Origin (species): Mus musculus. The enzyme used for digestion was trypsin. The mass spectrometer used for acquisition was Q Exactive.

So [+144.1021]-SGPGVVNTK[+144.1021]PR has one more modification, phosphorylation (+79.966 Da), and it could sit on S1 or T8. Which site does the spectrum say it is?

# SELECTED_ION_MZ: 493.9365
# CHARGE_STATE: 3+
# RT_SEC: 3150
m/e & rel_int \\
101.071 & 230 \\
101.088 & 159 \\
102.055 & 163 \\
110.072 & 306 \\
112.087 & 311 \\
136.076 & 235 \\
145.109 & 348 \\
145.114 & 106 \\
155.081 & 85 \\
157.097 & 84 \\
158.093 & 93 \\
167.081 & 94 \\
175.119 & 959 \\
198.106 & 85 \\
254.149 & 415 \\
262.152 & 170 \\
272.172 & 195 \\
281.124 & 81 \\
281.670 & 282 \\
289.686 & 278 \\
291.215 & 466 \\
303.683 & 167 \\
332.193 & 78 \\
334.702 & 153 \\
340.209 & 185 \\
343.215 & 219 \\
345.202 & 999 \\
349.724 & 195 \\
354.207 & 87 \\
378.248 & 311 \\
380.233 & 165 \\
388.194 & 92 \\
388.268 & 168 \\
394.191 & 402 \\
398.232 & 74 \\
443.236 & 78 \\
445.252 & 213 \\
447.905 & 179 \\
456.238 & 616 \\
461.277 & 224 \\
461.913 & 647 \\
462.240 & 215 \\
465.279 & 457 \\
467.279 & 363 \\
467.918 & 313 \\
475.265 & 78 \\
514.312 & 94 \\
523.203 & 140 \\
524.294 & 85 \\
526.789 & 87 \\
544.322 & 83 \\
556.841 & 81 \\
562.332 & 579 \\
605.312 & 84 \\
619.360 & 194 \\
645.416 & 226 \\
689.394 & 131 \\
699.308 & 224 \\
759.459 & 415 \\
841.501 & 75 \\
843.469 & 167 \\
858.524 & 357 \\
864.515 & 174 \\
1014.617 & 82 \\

For y4+ at 645.416, y5+ at 759.459 and y6+ at 858.524, S1 gives a match and placement on T8 gives none. Modification site S1, peptide [+144.1021]-S[+79.9663]GPGVVNTK[+144.1021]PR.

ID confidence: almost certain, 99%
Annotation: 112.087 (immonium R-NH3) | 145.109 (tag ion) | 158.093 (y1-NH3+) | 175.119 (y1+) | 272.172 (y2+) | 380.233 (y5++) | 461.277 (precursor-H3PO4+++) | 523.203 (b4+) | 524.294 (b5-H3PO4+) | 645.416 (y4+) | 759.459 (y5+) | 841.501 (y6-NH3+) | 858.524 (y6+) | 1014.617 (y8+)